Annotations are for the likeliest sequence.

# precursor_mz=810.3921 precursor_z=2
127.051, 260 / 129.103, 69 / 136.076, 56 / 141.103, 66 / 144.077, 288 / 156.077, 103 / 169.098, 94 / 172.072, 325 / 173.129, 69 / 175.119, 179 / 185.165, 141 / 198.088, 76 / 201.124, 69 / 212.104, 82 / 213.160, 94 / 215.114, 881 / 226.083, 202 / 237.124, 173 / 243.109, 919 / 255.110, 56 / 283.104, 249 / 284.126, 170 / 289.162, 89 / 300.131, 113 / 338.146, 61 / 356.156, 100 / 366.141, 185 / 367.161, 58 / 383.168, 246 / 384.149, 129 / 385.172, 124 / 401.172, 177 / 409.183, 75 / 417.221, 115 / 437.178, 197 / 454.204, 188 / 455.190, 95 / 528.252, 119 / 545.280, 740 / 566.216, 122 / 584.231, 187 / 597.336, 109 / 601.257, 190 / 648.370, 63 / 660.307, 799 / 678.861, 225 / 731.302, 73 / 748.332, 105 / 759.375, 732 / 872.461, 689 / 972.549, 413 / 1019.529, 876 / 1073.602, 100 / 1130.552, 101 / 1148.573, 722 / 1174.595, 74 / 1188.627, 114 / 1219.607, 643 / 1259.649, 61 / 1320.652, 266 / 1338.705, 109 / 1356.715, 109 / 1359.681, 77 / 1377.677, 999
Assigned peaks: {"144.077": "a1", "172.072": "b1", "175.119": "y1", "185.165": "int(LV-CO)", "213.160": "int(LV)", "215.114": "a2", "226.083": "b2-NH3", "243.109": "b2", "283.104": "b3-NH3", "289.162": "y2", "300.131": "b3", "383.168": "b4-H2O", "384.149": "b4-NH3", "417.221": "y3", "454.204": "b5-H2O", "455.190": "b5-NH3", "528.252": "y4-NH3", "545.280": "y4", "584.231": "b6-NH3", "601.257": "b6", "660.307": "y5", "731.302": "b7-NH3", "748.332": "b7", "759.375": "y6", "872.461": "y7", "1019.529": "y8", "1130.552": "y9-H2O", "1148.573": "y9", "1219.607": "y10", "1320.652": "y11", "1377.677": "y12"}
Proposed peptides: {"[Carbamidomethyl]-NAGTAEFLVDQQNR": 0.40, "another sequence or form": 0.60}
Precursor neutral mass: 1618.770 Da

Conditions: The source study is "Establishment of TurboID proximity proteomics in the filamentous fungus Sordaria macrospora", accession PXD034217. The sample was sourced from Sordaria macrospora. Sample details: material: mycelium; medium: Sordaria Westergaard's medium with 50 nM biotin and 40 mg/L arginine; time: 4 days growth; treatment: biotin boost 10 µM, 30 min; extract: biotin affinity purification (Strep-Tactin). Proteolytic enzyme: trypsin. The experiment used Q Exactive HF as its mass spectrometer. Fragment peaks have been charge-reduced to 1+ wherever their charge could be determined.